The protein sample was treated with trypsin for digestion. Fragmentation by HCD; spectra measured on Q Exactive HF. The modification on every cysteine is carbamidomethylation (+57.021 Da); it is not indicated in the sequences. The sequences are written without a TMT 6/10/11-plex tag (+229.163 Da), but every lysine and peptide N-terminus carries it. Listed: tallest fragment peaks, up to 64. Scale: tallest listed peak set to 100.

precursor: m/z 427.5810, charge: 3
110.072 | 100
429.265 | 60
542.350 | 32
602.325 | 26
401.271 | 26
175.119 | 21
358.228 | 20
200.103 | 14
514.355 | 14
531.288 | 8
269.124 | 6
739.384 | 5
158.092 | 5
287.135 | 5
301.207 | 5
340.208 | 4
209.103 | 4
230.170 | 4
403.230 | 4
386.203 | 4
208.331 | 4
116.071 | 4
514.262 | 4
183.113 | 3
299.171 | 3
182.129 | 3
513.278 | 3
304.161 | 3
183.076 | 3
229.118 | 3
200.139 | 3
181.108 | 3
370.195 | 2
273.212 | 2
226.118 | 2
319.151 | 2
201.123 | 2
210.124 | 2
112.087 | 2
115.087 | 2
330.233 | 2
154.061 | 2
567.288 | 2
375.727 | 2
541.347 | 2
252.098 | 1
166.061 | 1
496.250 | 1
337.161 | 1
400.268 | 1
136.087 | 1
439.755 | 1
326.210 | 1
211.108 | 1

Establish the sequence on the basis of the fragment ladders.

The precursor m/z of 427.5810 at charge 3+ translates to a neutral mass of 1279.721 Da.

Series: y; read from: C-terminus; start: water plus a proton (19.018):
y1 175.119: +156.101 = R
y2 304.161: +129.042 = E
y3 403.230: +99.069 = V
y4 531.288: +128.058 = Q
y5 602.325: +71.037 = A
y6 739.384: +137.059 = H
What remains between the final y ion and the whole peptide (MH+)? 541.34 = an unread stretch

b series | from N-terminus | start H+ (1.007):
b1 301.207: +300.200 = A with the terminal +229.16
b2 358.228: +57.021 = G
b3 429.265: +71.037 = A
b4 542.350: +113.085 = L/I

The matched peptide reads AGALHAQVER and has a calculated mass of 1279.720 Da. The masses do not tell L from I, so that choice is not read from the ladders.

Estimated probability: 99%
Annotation: immonium H (110.072) | immonium R-NH3 (112.087) | y1-NH3 (158.092) | y1 (175.119) | HA-CO internal (181.108) | AQ internal (200.103) | VE-CO internal (201.123) | HA internal (209.103) | VE-H2O internal (211.108) | VE internal (229.118) | whole tag (230.170) | a1 (273.212) | y2-NH3 (287.135) | AQV internal (299.171) | b1 (301.207) | y2 (304.161) | a2 (330.233) | HAQ internal (337.161) | b5²⁺ (340.208) | b2 (358.228) | y6²⁺ (370.195) | b6²⁺ (375.727) | y3-NH3 (386.203) | a3 (401.271) | y3 (403.230) | b3 (429.265) | b7²⁺ (439.755) | y4-H2O (513.278) | y4-NH3 (514.262) | a4 (514.355) | y4 (531.288) | b4 (542.350) | y5 (602.325) | y6 (739.384)